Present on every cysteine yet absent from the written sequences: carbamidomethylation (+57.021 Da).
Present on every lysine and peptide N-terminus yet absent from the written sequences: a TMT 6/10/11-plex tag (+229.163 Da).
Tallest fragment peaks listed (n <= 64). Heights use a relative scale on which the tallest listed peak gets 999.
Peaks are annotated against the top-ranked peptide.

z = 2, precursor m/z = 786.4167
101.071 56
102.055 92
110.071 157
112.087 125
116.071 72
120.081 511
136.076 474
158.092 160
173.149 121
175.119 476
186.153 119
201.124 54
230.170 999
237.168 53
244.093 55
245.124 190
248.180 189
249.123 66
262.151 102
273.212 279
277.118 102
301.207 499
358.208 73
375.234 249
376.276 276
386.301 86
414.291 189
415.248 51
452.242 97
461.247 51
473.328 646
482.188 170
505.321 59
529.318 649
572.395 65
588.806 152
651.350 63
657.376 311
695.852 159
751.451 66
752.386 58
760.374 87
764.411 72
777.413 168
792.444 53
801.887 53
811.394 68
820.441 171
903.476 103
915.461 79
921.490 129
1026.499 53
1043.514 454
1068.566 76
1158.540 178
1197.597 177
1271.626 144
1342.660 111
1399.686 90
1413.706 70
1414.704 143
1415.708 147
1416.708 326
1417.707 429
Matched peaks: y1 +R at 175.12 | y2 +S at 262.15 | y3 +L at 375.23 | y5 +FE at 651.35 | y6 +T at 752.39 | y7 +Y at 915.46 | y8 +Q at 1043.51 | y9 +D at 1158.54 | y10 +I at 1271.63 | b1 +A at 301.21 | b2 +I at 414.29 | b3 +D at 529.32 | b4 +Q at 657.38 | b5 +Y at 820.44 | b6 +T at 921.49 | b8 +FE at 1197.60 | y1-NH3 at 158.09 | y2-NH3 at 245.12 | y3-NH3 at 358.21 | b6-H2O at 903.48 | a1 at 273.21 | a2 at 386.30 | a5 at 792.44 | p-H2O++ at 777.41 | internal-LS at 201.12 | internal-DQ at 244.09 | internal-TF at 249.12 | internal-FE at 277.12 | immonium Q at 101.07 | immonium E at 102.06 | immonium R-NH3 at 112.09 | immonium F at 120.08 | immonium Y at 136.08 | tag ion at 230.17
Best hit: AIDQYTFELSR, confident, 99%
Mods: only the fixed ones; Precursor error: -0.4 ppm; Backbone bonds with an ion: 9 of 10; From protein: Vitamin D-binding protein (GC, A0A8P0TJY2); Protein positions: 359-369; Precursor neutral mass: 1570.819 Da; Residues the ladder does not order: F7-E8

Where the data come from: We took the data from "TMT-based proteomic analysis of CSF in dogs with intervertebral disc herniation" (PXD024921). Sample from Canis lupus familiaris. Recorded for this sample: material: cerebrospinal fluid; multiplexed groups: intervertebral disc herniation and healthy control, with pooled internal standard. Peptides were generated by digestion with trypsin. Source instrument: Q Exactive Plus.